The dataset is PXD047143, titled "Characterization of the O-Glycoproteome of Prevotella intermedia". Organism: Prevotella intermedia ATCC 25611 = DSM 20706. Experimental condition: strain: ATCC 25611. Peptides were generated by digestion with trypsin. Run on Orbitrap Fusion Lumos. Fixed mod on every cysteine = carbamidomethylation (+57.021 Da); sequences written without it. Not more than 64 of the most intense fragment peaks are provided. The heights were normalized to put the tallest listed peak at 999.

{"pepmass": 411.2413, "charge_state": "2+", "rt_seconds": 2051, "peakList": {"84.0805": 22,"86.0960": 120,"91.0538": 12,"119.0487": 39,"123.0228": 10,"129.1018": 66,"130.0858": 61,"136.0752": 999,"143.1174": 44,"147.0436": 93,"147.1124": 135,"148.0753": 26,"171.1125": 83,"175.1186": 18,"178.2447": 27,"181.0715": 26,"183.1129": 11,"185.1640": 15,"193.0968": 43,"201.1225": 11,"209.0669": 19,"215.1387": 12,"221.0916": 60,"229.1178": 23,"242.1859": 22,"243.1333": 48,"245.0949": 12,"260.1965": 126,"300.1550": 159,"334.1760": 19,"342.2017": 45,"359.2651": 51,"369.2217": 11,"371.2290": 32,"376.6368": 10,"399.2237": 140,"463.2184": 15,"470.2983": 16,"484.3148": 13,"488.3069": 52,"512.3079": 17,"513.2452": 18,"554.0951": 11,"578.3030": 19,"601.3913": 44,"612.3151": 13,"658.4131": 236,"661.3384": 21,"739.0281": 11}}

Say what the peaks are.
147.1124 y1+ +K
260.1965 y2+ +I
359.2651 y3+ +V
488.3069 y4+ +E
601.3913 y5+ +L
658.4131 y6+ +G
221.0916 b2+ +YG
334.1760 b3+ +L
463.2184 b4+ +E
129.1018 y1-H2O+
130.0858 y1-NH3+
242.1859 y2-H2O+
470.2983 y4-H2O+
193.0968 a2+
143.1174 int GL-CO
171.1125 int GL
201.1225 int EV-CO
215.1387 int LE-CO
229.1178 int EV
243.1333 int LE
300.1550 int GLE
342.2017 int LEV
399.2237 int GLEV
84.0805 imm. K-NH3
86.0960 imm. L/I
136.0752 imm. Y

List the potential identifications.
YGLEVIK
Confidence: near certain, 99%